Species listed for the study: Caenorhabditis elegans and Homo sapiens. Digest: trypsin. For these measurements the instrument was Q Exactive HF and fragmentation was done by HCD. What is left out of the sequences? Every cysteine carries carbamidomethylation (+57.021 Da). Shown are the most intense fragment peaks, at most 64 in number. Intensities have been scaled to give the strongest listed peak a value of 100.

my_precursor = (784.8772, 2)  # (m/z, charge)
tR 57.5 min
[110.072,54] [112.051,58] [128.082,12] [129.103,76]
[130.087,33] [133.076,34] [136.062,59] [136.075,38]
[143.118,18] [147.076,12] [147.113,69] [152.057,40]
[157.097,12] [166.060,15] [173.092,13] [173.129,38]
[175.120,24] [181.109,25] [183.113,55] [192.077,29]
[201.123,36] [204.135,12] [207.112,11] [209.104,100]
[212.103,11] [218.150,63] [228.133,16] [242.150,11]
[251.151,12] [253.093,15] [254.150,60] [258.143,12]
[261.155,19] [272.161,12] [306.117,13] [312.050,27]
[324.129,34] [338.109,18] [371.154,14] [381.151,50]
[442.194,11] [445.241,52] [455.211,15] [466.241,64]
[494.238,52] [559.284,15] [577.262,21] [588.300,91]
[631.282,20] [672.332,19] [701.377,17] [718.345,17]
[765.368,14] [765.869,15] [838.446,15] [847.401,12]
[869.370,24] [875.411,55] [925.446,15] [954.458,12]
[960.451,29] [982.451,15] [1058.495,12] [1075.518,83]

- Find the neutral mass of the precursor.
  Applying (m/z − 1.00728) × 2 yields 1567.740 Da.

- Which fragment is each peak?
  147.113 y1; 261.155 y2; 445.241 y4; 559.284 y5; 1075.518 y10; 209.104 b2; 324.129 b3; 381.151 b4; 494.238 b5; 129.103 y1-H2O; 130.087 y1-NH3; 960.451 y9-H2O; 1058.495 y10-NH3; 306.117 b3-H2O; 181.109 a2; 466.241 a5; 631.282 internal PFNSAN; 110.072 H immonium

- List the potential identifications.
  AHDGLPFNSANPSNK (99%)

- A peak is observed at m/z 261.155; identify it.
  mz=261.155; ion=y2; description=the last 2 residues (NK), charge 1+

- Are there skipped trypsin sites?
  No, none.

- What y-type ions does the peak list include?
  y1, y2, y4, y5 and y10.